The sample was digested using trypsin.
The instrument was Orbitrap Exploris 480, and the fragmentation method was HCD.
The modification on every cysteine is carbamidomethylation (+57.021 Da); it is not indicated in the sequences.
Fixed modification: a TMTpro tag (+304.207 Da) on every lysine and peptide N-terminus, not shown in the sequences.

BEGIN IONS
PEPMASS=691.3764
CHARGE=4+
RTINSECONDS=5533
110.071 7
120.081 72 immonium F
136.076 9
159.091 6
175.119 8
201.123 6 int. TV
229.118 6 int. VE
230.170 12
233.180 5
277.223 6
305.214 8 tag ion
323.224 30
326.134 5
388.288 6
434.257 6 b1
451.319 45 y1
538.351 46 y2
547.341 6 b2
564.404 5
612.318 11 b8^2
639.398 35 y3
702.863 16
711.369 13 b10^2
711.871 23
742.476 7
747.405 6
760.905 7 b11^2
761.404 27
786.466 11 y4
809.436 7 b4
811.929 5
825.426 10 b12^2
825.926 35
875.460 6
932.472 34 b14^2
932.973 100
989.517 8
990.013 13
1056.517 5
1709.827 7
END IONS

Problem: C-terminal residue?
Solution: K (lysine).

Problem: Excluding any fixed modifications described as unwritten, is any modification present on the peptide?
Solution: No, none to report.

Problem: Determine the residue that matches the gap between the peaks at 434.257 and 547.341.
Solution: The interval measures 113.084 and matches leucine or isoleucine (L/I), residue mass 113.084.

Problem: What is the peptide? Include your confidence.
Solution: EIFDSRGNPTVEVDLFTSK
Match probability: 0.99
Other possibilities: none found

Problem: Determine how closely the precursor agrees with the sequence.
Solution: -0.7 ppm, based on a calculated m/z of 691.3769.

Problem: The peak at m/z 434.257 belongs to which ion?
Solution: m/z 434.257 is labelled b1, which refers to the first residue (E), charge 1+.

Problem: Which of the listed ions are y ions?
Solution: y1, y2, y3 and y4.

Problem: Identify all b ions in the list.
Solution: b1, b2, b4, b8, b10, b11, b12 and b14.